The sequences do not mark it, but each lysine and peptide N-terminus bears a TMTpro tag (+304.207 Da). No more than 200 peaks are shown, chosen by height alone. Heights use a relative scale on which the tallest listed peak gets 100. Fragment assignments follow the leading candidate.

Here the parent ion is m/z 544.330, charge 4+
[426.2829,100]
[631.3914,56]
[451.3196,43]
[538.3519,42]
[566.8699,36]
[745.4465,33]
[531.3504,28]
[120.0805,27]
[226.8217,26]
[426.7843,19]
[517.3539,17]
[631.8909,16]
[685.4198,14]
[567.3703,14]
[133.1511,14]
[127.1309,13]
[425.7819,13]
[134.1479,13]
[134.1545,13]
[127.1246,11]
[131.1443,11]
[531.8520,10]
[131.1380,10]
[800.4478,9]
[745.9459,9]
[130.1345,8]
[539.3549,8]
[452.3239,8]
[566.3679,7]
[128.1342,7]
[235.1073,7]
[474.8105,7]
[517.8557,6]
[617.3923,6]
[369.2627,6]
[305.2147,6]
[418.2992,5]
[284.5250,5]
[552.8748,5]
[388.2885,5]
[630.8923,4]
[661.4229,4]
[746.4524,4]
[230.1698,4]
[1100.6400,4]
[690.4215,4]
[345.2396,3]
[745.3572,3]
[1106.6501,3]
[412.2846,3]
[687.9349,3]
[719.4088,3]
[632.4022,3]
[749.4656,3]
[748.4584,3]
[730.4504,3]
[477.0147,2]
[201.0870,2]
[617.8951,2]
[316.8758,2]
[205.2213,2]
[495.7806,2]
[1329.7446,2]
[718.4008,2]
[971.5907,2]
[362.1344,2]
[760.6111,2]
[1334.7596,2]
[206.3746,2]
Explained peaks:
451.3196,y1
538.3519,y2
685.4198,y3
800.4478,y4
369.2627,b1++
426.2829,b2++
474.8105,b3++
531.3504,b4++
566.8699,b5++
631.3914,b6++
687.9349,b7++
745.4465,b8++
201.0870,int AE
235.1073,int FS
120.0805,F immonium
305.2147,cleaved tag
127.1246,reporter
127.1309,reporter
128.1342,reporter
130.1345,reporter
131.1380,reporter
131.1443,reporter
133.1511,reporter
134.1479,reporter
134.1545,reporter
426.7843,b2++ iso1
452.3239,y1 iso1
531.8520,b4++ iso1
539.3549,y2 iso1
567.3703,b5++ iso1
631.8909,b6++ iso1
745.9459,b8++ iso1
746.4524,b8++ iso2
Candidate peptides:
1) KNPLAELDFSK [0.99]
Mods: only the fixed ones | Chemical formula: C81[13C]21H167N17[15N]6O27 | Calculated mass: 2173.2928 Da | Bond coverage: 10 of 10 | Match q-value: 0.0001 | From protein: PLD phosphodiesterase domain-containing protein (Bd1257, Q6MNJ6) | Precursor neutral mass: 2173.291 Da | Residues the ladder does not order: none

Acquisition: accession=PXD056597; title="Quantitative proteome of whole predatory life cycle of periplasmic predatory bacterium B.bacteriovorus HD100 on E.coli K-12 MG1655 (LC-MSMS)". The material is from Bdellovibrio bacteriovorus HD100. Sample conditions: strain: HD100 and K-12 MG1655; material: cell pellet; genotype: wild type; medium: Ca/HEPES buffer. Proteins were subjected to digestion with trypsin. Analysis was carried out on Orbitrap Fusion Lumos.